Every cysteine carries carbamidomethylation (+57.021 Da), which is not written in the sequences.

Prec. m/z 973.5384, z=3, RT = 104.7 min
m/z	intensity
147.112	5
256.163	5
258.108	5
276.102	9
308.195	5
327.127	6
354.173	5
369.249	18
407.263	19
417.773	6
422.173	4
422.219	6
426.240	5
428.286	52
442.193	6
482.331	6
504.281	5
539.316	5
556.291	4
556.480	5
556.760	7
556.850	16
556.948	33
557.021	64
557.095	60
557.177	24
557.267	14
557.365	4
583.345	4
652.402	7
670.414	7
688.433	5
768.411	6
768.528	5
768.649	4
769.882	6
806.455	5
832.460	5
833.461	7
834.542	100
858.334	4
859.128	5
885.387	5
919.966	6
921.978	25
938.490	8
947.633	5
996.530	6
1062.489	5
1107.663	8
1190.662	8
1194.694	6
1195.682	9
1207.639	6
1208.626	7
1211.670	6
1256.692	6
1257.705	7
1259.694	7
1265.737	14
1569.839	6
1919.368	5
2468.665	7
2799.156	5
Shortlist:
* LIAALSTPSQQVQESVASCLPPLVPAIK picked at isotope +1, uncertain, 60%
* LIAALSTPSQQVQ[+0.9840]ESVASCLPPLVPAIK, outside chance, 10%
* LIAALSTPSQQ[+0.9840]VQESVASCLPPLVPAIK, outside chance, 10%
* LIAALSTPSQ[+0.9840]QVQESVASCLPPLVPAIK, outside chance, 10%
Species: Homo sapiens
Precursor neutral mass: 2917.593 Da (M+1 peak)
Matched peaks, assuming the first:
* 147.112 = y1
* 256.163 = int IAA
* 308.195 = int LPP
* 369.249 = b4
* 407.263 = int PPLV
* 417.773 = y8^2
* 428.286 = y4
* 482.331 = b5
* 652.402 = b7-18
* 670.414 = b7
* 834.542 = y8
* 947.633 = y9
* 1107.663 = y10
* 1194.694 = y11
* 1265.737 = y12

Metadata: The material is from Homo sapiens. Conditions of this sample: strain: NB4; material: cells; medium: RPMI-1640; method: label-free nanoLC-MS/MS, Q Exactive, Top10 HCD. Protease: trypsin. Fragmentation = HCD.